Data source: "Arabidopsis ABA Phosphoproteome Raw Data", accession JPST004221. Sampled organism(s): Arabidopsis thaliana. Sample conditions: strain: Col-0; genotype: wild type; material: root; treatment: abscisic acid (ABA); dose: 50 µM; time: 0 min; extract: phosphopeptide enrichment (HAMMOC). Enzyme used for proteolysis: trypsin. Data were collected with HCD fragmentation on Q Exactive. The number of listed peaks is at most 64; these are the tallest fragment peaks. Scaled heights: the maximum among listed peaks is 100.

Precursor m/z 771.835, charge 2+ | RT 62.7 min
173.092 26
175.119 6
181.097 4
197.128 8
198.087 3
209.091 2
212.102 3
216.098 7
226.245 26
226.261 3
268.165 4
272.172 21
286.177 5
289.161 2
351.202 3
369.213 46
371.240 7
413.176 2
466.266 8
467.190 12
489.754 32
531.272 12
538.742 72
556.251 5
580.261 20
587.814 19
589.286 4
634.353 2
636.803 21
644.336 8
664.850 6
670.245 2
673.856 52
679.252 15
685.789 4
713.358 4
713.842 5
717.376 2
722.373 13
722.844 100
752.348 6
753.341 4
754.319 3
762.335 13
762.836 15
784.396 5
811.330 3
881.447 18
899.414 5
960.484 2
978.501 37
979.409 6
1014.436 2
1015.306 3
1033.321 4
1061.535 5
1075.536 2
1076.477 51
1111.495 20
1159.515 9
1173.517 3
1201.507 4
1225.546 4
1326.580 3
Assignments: 722.844 (parent-H3PO4 2+); 538.742 (y10 2+); 1076.477 (y10); 369.213 (b4-H3PO4); 978.501 (y10-H3PO4); 489.754 (y10-H3PO4 2+); 173.092 (b2); 636.803 (y12-H3PO4 2+); 272.172 (y2); 580.261 (y11-H3PO4 2+); 881.447 (y9-H3PO4); 467.190 (b4); 1159.515 (y11-H3PO4); 197.128 (internal VP); 644.336 (y6); 466.266 (b5-H3PO4); 371.240 (y3); 175.119 (y1); 286.177 (b3); 784.396 (y8-H3PO4); 685.789 (y12 2+); 713.358 (y7-H3PO4); 268.165 (b3-H2O); 1173.517 (b12-H3PO4); 811.330 (y7); 634.353 (b7-H3PO4)
Suggested sequence: TALT(+79.97)PPAS(+79.97)GSEVPR (0.95)
Modified residues: phosphorylation on T4 and phosphorylation on S8; Theoretical neutral mass: 1541.6528 Da; Intensity explained: 65%; Bond coverage: 8 of 13
Apparently also in the isolation window: QSTNPDFYNWNR (2+, m/z 771.34): 216.098 (b2); 289.161 (y2); 589.286 (y4); 752.348 (y5); 899.414 (y6); 1014.436 (y7); 1111.495 (y8); 1225.546 (y9); 1326.580 (y10)